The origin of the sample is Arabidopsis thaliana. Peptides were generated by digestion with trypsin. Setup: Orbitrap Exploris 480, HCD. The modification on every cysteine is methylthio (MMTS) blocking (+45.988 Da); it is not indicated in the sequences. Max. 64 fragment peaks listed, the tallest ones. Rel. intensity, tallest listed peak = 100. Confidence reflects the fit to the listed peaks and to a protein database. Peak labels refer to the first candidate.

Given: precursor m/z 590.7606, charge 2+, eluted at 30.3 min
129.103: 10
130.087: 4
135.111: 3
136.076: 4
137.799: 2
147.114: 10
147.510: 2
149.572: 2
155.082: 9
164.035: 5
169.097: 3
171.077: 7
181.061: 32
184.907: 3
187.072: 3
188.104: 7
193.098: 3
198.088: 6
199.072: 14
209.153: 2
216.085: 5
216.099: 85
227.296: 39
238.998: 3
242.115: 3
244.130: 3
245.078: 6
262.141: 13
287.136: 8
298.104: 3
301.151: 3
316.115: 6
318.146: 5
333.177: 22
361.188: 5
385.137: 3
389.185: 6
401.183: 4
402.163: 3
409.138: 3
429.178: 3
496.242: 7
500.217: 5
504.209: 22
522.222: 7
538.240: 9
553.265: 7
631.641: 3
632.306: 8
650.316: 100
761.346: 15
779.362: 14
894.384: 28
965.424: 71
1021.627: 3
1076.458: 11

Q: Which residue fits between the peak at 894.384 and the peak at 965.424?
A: The residue matching the gap of 71.040 is alanine (A), residue mass 71.037.

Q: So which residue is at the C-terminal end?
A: K, lysine.

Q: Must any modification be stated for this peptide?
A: No, none to report.

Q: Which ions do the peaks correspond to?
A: 147.114 y1 +K | 262.141 y2 +D | 333.177 y3 +A | 496.242 y4 +Y | 553.265 y5 +G | 650.316 y6 +P | 779.362 y7 +E | 894.384 y8 +D | 965.424 y9 +A | 216.099 b2 +SQ | 287.136 b3 +A | 402.163 b4 +D | 129.103 y1-H2O | 130.087 y1-NH3 | 244.130 y2-H2O | 632.306 y6-H2O | 761.346 y7-H2O | 1076.458 y10-NH3 | 538.240 y10-H2O++ | 198.088 b2-H2O | 199.072 b2-NH3 | 385.137 b4-NH3 | 188.104 a2 | 155.082 internal-PG | 187.072 internal-AD | 245.078 internal-DE | 298.104 internal-ADE-H2O | 316.115 internal-ADE | 318.146 internal-PGY | 389.185 internal-PGYA | 504.209 internal-PGYAD | 136.076 Y immonium

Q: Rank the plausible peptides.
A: SQADEPGYADK
Est. probability: 99%

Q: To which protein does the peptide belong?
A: Bms1-type G domain-containing protein (AXX17_At1g06360, A0A178WK84), residues 738 to 748 (other genes whose proteins hold it: 4).

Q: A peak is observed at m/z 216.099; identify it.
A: The ion observed at m/z 216.099 is b2. It represents the first 2 residues (SQ), charge 1+.

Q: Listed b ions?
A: b2, b3 and b4.